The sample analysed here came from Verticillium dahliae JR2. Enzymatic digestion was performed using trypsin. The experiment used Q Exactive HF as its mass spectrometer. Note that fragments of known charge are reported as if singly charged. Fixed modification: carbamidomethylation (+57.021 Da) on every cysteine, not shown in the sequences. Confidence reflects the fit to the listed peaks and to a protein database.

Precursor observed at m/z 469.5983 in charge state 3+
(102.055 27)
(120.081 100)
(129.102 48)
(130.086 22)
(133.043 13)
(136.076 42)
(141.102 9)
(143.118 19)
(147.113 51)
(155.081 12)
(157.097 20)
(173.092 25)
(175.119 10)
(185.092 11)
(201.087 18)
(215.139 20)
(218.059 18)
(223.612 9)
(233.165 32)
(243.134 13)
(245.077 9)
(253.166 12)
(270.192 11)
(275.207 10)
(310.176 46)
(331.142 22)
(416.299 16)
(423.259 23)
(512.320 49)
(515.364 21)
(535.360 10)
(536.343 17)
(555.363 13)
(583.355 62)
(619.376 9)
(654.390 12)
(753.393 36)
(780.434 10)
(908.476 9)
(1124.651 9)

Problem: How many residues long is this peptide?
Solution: Number of residues: 12.

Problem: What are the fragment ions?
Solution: 147.113 = y_1 +K; 310.176 = y_2 +Y; 423.259 = y_3 +I; 536.343 = y_4 +I; 753.393 = y_6 +GC; 270.192 = b_2 +LR; 512.320 = b_4 +LE; 583.355 = b_5 +A; 654.390 = b_6 +A; 129.102 = y_1-H2O; 130.086 = y_1-NH3; 253.166 = b_2-NH3; 555.363 = a_5; 173.092 = internal-EA-CO; 201.087 = internal-EA; 215.139 = internal-LE-CO; 218.059 = internal-GC; 243.134 = internal-LE; 331.142 = internal-GCI; 102.055 = imm. E; 133.043 = imm. C(cam); 136.076 = imm. Y

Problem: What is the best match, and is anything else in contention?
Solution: LRLEAAGCIIYK - 99%